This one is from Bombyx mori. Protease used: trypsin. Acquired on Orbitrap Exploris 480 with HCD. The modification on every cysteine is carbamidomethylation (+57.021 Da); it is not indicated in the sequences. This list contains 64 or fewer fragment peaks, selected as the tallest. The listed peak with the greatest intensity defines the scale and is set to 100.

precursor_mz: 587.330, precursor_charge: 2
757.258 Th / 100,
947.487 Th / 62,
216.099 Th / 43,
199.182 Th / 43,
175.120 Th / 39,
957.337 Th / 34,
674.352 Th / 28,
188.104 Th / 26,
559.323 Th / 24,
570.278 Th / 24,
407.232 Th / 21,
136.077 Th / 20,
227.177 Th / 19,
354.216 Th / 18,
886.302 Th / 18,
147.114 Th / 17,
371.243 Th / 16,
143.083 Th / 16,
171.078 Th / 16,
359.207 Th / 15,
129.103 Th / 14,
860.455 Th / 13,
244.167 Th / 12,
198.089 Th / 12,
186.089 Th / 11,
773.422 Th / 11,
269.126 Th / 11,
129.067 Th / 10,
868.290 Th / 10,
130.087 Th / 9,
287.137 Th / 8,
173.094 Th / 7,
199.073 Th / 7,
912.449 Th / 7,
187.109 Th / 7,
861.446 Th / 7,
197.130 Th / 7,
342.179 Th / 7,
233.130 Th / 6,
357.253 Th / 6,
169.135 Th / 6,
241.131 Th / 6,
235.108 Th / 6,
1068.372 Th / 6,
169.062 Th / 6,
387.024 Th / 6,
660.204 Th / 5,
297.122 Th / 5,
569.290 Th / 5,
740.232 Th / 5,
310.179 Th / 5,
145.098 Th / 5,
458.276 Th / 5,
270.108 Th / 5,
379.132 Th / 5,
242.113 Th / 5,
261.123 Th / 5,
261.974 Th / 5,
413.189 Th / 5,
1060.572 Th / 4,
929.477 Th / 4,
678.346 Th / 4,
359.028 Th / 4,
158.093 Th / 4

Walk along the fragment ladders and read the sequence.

The neutral mass is 1172.645 Da for the 2+ precursor at m/z 587.330.

y series read C-terminus first; origin at water plus a proton (19.018):
y1 175.120: +156.102 = R
y3 359.207: +184.087 = a gap that could be P + S
y4 458.276: +99.069 = V
y5 559.323: +101.047 = T
y6 674.352: +115.029 = D
y7 773.422: +99.070 = V
y8 860.455: +87.033 = S
y9 947.487: +87.032 = S
y10 1060.572: +113.085 = L/I
Delta mass, final y ion to intact peptide (MH+): 113.08 = L/I

Result: LLSSVDTV[gap 184.087]R, incomplete where a mass is shown. L = Leu or Ile.

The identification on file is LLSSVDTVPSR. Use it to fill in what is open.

Gap 184.087 -> PS (184.085)
The peptide's calculated mass is 1172.640 Da.

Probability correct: 0.99
Peak labels: 175.120 = y1 | 359.207 = y3 | 458.276 = y4 | 559.323 = y5 | 674.352 = y6 | 773.422 = y7 | 860.455 = y8 | 947.487 = y9 | 1060.572 = y10 | 227.177 = b2 | 158.093 = y1-NH3 | 342.179 = y3-NH3 | 929.477 = y9-H2O | 199.182 = a2